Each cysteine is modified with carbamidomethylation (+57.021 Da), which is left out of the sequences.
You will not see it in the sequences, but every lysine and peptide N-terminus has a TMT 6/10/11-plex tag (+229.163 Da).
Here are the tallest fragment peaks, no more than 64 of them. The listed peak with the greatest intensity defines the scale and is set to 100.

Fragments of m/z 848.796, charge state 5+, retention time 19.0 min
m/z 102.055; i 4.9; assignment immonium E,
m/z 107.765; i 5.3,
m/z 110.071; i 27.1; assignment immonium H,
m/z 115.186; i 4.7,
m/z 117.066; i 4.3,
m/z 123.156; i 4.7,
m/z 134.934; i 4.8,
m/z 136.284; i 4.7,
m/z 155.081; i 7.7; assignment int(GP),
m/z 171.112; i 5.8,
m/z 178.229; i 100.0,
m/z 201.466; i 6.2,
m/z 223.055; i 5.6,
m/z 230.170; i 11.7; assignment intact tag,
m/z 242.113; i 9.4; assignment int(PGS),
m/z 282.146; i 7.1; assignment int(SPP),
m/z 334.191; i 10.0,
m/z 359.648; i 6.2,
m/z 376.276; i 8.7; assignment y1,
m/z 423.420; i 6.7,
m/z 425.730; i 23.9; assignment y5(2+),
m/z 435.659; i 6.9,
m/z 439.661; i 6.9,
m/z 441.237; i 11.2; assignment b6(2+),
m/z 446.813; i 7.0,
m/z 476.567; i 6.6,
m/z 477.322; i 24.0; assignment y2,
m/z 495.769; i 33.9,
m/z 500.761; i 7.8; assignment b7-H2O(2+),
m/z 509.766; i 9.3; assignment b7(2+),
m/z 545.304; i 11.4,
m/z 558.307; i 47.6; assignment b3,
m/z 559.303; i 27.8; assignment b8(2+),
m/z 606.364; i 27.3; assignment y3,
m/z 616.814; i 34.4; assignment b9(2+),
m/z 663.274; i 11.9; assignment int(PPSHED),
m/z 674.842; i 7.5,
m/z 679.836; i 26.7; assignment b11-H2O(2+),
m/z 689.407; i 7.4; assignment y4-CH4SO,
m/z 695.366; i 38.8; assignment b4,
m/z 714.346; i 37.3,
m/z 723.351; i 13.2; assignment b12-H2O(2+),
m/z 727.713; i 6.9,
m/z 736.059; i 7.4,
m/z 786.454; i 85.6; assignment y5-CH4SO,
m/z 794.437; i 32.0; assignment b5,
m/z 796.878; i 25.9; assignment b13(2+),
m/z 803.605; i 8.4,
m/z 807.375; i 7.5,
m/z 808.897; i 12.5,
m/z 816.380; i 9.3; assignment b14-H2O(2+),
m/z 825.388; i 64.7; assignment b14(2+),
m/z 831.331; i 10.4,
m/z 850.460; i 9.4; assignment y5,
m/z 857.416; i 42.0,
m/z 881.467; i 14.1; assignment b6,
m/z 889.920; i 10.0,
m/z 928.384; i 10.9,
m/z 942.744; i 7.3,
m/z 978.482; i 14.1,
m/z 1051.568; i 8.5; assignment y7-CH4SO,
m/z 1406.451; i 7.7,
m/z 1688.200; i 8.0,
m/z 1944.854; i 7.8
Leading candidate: VNDHVSHVDGSSEGPTSASEPGSPPSHEDHQPM(ox)ETK
Posterior probability: 90%
Modified residues: oxidation on M33
Chemical formula: C170[13C]8H273N49[15N]2O67S
Explained intensity: 59%
Backbone bonds with an ion: 13 of 35
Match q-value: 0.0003
Neutral mass: 4238.944 Da
Residues the ladder does not order: V1-D3, G10-E13, P15-Q31, P32-M33

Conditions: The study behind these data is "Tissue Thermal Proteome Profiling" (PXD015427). Organism(s): Rattus norvegicus. Digest: trypsin. Instrument: Q Exactive; fragmentation: HCD.